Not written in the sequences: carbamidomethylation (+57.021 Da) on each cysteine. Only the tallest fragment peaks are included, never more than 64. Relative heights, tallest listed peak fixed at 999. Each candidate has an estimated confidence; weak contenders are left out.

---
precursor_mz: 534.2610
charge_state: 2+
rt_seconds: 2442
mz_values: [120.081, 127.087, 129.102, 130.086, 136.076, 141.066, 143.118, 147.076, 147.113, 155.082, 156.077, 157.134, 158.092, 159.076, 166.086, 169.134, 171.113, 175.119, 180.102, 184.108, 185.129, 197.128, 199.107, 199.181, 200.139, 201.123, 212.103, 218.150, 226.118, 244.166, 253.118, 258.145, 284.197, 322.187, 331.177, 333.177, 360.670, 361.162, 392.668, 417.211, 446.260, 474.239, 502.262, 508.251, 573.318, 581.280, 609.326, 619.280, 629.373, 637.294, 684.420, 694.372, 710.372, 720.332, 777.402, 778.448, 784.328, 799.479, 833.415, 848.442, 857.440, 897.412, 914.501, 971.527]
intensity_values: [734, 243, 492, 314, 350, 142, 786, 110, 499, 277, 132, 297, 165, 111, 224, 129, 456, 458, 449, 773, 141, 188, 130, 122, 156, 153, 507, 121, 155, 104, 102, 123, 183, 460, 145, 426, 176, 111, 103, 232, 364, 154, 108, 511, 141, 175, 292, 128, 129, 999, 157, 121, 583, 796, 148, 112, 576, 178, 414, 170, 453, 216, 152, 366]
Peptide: GLLM[Oxidation]EGEFR (confidence 99%)
Intensity explained: 39%; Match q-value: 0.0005; Stretches of unproven order: G1-L2, G6-E7
Annotated peaks: 175.119 (y1), 322.187 (y2), 508.251 (y4), 637.294 (y5), 784.328 (y6), 392.668 (y6^2), 897.412 (y7), 171.113 (b2), 284.197 (b3), 158.092 (y1-NH3), 619.280 (y5-H2O), 720.332 (y6-CH4SO), 360.670 (y6-CH4SO^2), 833.415 (y7-CH4SO), 143.118 (a2), 502.262 (precursor-CH4SO^2), 120.081 (F immonium)

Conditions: The digesting enzyme was trypsin. The spectra come from Q Exactive Plus, and fragmentation was by HCD.